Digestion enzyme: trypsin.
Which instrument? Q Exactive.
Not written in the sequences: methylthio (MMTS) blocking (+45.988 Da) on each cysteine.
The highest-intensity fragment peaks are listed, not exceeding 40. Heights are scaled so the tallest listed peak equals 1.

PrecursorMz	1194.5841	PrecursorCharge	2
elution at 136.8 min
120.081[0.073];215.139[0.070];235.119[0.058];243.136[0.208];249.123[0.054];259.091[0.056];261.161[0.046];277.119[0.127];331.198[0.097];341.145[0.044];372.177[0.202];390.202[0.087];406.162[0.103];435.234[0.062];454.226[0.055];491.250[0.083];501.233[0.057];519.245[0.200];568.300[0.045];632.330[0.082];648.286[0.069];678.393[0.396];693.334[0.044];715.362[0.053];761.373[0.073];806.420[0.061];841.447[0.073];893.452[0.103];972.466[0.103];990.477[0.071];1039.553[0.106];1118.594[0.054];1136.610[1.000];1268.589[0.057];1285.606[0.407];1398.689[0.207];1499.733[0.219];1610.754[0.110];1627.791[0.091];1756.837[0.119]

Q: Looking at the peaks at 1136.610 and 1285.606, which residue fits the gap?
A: The two peaks differ by 148.996; this matches cysteine (C) with methylthio (MMTS) blocking, residue mass 148.997.

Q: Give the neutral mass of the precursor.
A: It comes to 2387.154 Da, via (m/z − 1.00728) × 2.

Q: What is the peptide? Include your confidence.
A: IEEFLEQTLCPPTYPHLSPK, 0.99

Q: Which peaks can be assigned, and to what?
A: immonium F (120.081), a2 (215.139), int PH (235.119), b2 (243.136), int EF-CO (249.123), int EE (259.091), int FL (261.161), int EF (277.119), y3 (331.198), b3 (372.177), int EFL (390.202), int EEF (406.162), int PHLS (435.234), a4 (491.250), b4-H2O (501.233), b4 (519.245), b5 (632.330), y6 (678.393), int PPTYPH (693.334), b6 (761.373), b8-H2O (972.466), b8 (990.477), y9 (1039.553), y10-H2O (1118.594), y10 (1136.610), y11-NH3 (1268.589), y11 (1285.606), y12 (1398.689), y13 (1499.733), y14 (1627.791), y15 (1756.837)

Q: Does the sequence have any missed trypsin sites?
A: No site was missed.

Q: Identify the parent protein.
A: Chloride intracellular channel protein (RCJMB04_10k5, Q5ZKI1), residues 83 to 102; the same sequence is also encoded elsewhere (other genes: 1).